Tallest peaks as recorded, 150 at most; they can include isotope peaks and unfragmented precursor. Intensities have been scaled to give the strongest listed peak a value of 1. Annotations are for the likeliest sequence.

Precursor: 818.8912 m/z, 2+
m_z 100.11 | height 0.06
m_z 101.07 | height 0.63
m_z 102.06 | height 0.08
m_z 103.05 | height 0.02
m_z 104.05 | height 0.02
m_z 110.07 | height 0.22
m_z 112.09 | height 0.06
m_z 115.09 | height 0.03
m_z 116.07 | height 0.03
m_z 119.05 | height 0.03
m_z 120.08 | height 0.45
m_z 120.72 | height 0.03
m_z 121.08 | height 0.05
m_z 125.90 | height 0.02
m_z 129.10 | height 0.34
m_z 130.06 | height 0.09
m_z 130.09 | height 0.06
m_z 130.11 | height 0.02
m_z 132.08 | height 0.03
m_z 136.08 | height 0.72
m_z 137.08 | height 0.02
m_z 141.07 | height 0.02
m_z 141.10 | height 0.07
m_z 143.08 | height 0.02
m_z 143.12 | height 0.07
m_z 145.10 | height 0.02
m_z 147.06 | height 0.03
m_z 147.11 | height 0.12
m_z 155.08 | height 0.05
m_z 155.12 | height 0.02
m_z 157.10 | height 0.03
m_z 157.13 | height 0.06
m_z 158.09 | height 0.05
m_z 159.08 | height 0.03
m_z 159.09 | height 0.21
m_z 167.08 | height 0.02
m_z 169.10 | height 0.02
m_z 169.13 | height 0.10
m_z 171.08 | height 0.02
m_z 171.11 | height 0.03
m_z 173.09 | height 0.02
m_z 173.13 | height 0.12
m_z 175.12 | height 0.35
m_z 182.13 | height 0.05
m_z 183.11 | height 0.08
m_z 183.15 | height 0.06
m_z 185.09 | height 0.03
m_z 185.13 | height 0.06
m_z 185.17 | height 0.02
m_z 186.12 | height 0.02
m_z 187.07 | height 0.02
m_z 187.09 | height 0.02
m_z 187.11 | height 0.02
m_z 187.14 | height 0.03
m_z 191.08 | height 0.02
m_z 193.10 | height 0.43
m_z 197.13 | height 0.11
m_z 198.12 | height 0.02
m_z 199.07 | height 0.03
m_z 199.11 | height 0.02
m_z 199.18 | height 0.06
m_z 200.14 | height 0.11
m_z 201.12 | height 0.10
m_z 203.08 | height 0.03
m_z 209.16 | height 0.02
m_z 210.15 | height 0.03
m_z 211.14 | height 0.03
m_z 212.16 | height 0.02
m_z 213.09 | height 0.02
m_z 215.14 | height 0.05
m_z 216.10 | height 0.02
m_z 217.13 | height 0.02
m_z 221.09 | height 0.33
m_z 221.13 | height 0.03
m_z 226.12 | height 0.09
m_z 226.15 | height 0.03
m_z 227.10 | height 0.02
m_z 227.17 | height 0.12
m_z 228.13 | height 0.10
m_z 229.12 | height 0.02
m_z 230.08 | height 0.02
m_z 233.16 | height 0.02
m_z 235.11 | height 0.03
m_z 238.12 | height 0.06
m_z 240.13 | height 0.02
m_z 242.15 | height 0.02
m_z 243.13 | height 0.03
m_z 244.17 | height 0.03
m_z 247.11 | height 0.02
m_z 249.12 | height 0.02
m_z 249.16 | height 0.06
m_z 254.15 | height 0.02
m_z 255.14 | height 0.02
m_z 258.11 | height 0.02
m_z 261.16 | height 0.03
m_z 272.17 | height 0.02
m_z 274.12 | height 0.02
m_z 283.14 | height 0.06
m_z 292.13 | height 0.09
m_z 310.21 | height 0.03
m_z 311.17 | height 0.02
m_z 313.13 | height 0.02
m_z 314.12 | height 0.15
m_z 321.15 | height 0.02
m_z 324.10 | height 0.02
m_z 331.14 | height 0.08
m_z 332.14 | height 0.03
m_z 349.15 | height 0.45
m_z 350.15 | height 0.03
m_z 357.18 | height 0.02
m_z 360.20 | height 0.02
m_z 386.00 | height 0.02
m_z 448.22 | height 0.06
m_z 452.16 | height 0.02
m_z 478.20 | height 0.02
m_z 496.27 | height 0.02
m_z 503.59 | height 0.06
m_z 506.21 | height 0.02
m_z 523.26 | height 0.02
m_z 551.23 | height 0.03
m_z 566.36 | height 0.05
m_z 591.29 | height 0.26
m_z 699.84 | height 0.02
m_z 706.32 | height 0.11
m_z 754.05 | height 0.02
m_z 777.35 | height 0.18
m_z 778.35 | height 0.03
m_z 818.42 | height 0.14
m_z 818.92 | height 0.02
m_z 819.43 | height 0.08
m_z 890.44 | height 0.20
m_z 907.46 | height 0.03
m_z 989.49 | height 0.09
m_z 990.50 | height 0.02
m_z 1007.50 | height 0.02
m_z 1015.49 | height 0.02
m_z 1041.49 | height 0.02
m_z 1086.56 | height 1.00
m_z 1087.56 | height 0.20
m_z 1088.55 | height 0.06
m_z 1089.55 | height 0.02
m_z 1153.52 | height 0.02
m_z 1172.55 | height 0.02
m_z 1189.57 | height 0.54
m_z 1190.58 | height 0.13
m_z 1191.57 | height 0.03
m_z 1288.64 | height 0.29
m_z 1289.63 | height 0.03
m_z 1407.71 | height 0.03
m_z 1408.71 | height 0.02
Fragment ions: 175.12 = y1 | 478.20 = y3 | 591.29 = y4 | 706.32 = y5 | 777.35 = y6 | 890.44 = y7 | 1086.56 = y9 | 1189.57 = y10 | 221.09 = b2 | 349.15 = b3 | 448.22 = b4 | 551.23 = b5 | 1288.64 = b12 | 158.09 = y1-NH3 | 332.14 = y2-NH3 | 1172.55 = y10-NH3 | 699.84 = y12-H2O^2 | 203.08 = b2-H2O | 331.14 = b3-H2O | 193.10 = a2 | 321.15 = a3 | 157.13 = internal LA-CO | 159.08 = internal AD-CO | 169.13 = internal PV-CO | 185.13 = internal LA | 187.07 = internal AD | 197.13 = internal PV | 200.14 = internal QV-CO | 201.12 = internal DI-CO | 215.14 = internal IE-CO | 228.13 = internal QV | 229.12 = internal DI | 243.13 = internal IE | 292.13 = internal YQ | 310.21 = internal PVL | 101.07 = Q immonium | 102.06 = E immonium | 112.09 = R-NH3 immonium | 136.08 = Y immonium | 137.08 = Y immonium+i | 350.15 = b3+i | 778.35 = y6+i | 1087.56 = y9+i | 1190.58 = y10+i
Leading candidate: GYQVCPVLADIEC(+71.04)R
P(correct): 75%

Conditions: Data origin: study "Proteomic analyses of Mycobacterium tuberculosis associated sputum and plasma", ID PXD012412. The study's record names Mycobacterium tuberculosis and Homo sapiens. Sample conditions: extract: FASP tryptic digest. Digest: trypsin. Fragment spectra were generated by HCD and measured on Q Exactive.